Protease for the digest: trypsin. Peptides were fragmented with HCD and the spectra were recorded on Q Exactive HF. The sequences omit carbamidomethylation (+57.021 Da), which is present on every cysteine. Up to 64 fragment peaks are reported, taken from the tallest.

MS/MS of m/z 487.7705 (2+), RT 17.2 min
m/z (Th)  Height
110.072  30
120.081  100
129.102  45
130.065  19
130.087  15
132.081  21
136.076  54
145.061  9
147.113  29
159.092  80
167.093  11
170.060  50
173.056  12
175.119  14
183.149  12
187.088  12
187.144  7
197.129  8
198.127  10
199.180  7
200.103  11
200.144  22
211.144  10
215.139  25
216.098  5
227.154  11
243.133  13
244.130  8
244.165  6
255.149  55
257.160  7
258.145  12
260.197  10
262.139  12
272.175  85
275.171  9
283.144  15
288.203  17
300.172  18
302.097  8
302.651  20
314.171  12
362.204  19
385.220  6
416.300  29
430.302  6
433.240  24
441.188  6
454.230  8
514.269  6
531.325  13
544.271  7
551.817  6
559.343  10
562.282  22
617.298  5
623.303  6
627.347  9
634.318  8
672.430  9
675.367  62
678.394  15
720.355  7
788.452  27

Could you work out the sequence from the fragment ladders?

The precursor, m/z 487.7705 with charge state 2+, has neutral mass 973.526 Da.

y ladder as read from the C-terminus, with water plus a proton (19.018) as the base:
y1 147.113: +128.095 = K
y2 275.171: +128.058 = Q
y3 362.204: +87.033 = S
y4 433.240: +71.036 = A
y5 562.282: +129.042 = E
y6 675.367: +113.085 = L/I
y7 788.452: +113.085 = L/I
From: last y ion; to: whole peptide (MH+); difference: 186.08 = W

Result: WLLEASQK, 973.523 Da (calculated). The masses do not tell L from I, so that choice is not read from the ladders.

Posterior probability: 99%
Annotation: y1 (147.11), y2 (275.17), y3 (362.20), y4 (433.24), y5 (562.28), y6 (675.37), y7 (788.45), b2 (300.17), y1-H2O (129.10), y1-NH3 (130.09), y2-H2O (257.16), y2-NH3 (258.15), y5-H2O (544.27), a2 (272.18), int(LEA) (314.17), W immonium (159.09)